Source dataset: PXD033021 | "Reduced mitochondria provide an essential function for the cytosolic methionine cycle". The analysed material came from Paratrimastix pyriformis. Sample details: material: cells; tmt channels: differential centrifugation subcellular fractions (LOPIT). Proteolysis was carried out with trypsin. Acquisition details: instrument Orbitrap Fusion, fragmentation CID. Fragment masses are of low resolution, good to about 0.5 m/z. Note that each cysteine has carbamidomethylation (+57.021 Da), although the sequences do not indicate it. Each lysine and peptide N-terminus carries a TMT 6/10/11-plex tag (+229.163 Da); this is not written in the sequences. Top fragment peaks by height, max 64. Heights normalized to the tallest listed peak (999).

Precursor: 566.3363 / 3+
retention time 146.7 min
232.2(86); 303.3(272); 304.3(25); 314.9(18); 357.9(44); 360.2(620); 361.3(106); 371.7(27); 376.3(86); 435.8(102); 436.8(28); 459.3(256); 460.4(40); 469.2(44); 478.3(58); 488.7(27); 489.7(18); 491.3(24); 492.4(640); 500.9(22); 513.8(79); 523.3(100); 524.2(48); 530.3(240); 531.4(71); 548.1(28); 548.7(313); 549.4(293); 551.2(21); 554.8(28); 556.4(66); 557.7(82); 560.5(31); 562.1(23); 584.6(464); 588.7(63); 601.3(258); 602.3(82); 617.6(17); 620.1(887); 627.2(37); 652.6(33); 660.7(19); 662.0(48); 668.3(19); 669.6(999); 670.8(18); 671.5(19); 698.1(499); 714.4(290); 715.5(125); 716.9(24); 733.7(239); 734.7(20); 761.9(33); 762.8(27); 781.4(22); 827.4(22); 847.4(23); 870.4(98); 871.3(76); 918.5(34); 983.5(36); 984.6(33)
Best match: VAGVADQILAAVGAGR
Confidence: 0.99
Lower-ranked matches: none
PTMs: only the fixed ones
Chemical formula: C71[13C]4H130N21[15N]O22
Mass error: +2.1 ppm
Explained intensity: 81%
Backbone bonds with an ion: 11 of 15
From protein: Hydroxylamine reductase (PAPYR_324, A0ABQ8UZS3)
Residues: 395-410
Species: Paratrimastix pyriformis
Neutral mass: 1695.987 Da
Order taken from the database: V1-V4, A5-D6
Fragment matches: 232.2 (y2); 303.3 (y3); 360.2 (y4); 459.3 (y5); 530.3 (y6); 601.3 (y7); 714.4 (y8); 357.9 (y8++); 827.4 (y9); 478.3 (y10++); 556.4 (b4); 870.4 (b7); 435.8 (b7++); 983.5 (b8); 492.4 (b8++); 548.7 (b9++); 584.6 (b10++); 620.1 (b11++); 669.6 (b12++); 698.1 (b13++); 733.7 (b14++); 761.9 (b15++); 361.3 (y4 iso1); 460.4 (y5 iso1); 531.4 (y6 iso1); 602.3 (y7 iso1); 715.5 (y8 iso1)